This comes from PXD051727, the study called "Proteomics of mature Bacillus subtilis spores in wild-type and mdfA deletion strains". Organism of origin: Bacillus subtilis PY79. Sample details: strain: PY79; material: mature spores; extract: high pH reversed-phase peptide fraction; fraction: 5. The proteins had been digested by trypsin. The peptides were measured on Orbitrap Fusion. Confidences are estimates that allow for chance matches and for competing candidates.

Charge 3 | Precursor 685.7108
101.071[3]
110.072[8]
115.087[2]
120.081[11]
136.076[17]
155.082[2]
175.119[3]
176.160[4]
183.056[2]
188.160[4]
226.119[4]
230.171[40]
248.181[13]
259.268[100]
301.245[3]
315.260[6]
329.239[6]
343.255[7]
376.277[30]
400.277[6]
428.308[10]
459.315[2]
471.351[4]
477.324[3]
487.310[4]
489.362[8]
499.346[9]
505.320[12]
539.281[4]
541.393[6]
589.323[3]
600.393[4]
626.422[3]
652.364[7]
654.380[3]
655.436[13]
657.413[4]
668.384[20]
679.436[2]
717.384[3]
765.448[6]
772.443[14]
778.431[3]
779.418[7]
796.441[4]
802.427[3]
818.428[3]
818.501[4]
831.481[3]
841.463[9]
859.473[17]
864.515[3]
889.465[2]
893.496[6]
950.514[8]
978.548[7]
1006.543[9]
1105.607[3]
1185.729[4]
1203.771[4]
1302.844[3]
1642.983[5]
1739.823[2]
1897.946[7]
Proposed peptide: (tmt)-LGVTGN(deam)SFVGPQYEK(tmt) - high, 99%
PTMs: a TMT 6/10/11-plex tag on the N-terminus, deamidation on N6 and a TMT 6/10/11-plex tag on K15; From protein: Homoserine dehydrogenase (hom, P19582); Precursor neutral mass: 2054.111 Da; Order not shown by the fragments: none
What each peak is:
101.071[3] <immonium Q>
110.072[8] <?>
115.087[2] <?>
120.081[11] <immonium F>
136.076[17] <immonium Y>
155.082[2] <?>
175.119[3] <?>
176.160[4] <?>
183.056[2] <?>
188.160[4] <?>
226.119[4] <?>
230.171[40] <whole tag>
248.181[13] <?>
259.268[100] <?>
301.245[3] <?>
315.260[6] <a1>
329.239[6] <?>
343.255[7] <b1>
376.277[30] <y1>
400.277[6] <b2>
428.308[10] <?>
459.315[2] <?>
471.351[4] <a3>
477.324[3] <?>
487.310[4] <y2-H2O>
489.362[8] <?>
499.346[9] <b3>
505.320[12] <y2>
539.281[4] <?>
541.393[6] <?>
589.323[3] <?>
600.393[4] <b4>
626.422[3] <?>
652.364[7] <?>
654.380[3] <?>
655.436[13] <?>
657.413[4] <b5>
668.384[20] <y3>
679.436[2] <?>
717.384[3] <?>
765.448[6] <?>
772.443[14] <b6>
778.431[3] <y4-H2O>
779.418[7] <y4-NH3>
796.441[4] <y4>
802.427[3] <?>
818.428[3] <?>
818.501[4] <?>
831.481[3] <a7>
841.463[9] <b7-H2O>
859.473[17] <b7>
864.515[3] <?>
889.465[2] <?>
893.496[6] <y5>
950.514[8] <y6>
978.548[7] <a8>
1006.543[9] <b8>
1105.607[3] <b9>
1185.729[4] <?>
1203.771[4] <?>
1302.844[3] <?>
1642.983[5] <?>
1739.823[2] <?>
1897.946[7] <?>